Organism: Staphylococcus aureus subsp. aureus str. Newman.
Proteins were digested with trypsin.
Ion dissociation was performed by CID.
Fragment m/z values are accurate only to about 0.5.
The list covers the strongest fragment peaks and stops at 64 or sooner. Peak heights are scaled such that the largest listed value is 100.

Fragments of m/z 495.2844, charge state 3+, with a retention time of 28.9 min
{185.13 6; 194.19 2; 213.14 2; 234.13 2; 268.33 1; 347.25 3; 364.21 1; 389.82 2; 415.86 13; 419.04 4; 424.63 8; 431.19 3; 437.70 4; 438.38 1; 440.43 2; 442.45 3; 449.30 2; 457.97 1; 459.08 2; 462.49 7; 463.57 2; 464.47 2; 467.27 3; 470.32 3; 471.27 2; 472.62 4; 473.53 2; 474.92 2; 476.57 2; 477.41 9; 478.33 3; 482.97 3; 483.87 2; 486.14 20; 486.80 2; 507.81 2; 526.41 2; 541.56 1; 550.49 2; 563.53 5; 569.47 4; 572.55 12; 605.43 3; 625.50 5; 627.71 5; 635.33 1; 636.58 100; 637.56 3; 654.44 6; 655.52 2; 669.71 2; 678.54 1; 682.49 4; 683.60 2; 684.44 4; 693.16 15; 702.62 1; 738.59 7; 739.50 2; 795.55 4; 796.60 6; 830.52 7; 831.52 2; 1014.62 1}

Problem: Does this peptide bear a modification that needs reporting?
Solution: The answer is no.

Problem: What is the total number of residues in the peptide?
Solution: Its length is 13 residues.

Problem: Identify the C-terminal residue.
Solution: K = lysine.

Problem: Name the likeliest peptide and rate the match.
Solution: VIKEALPKEEAEK, secure

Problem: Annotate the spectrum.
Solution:
ion	m/z
y3	347.25
y7	830.52
y7²⁺	415.86
y9²⁺	507.81
y10²⁺	572.55
y11²⁺	636.58
y11³⁺	424.63
y12²⁺	693.16
b4	470.32
b6	654.44
b10²⁺	569.47
a2	185.13
b6 13C	655.52
y7 13C	831.52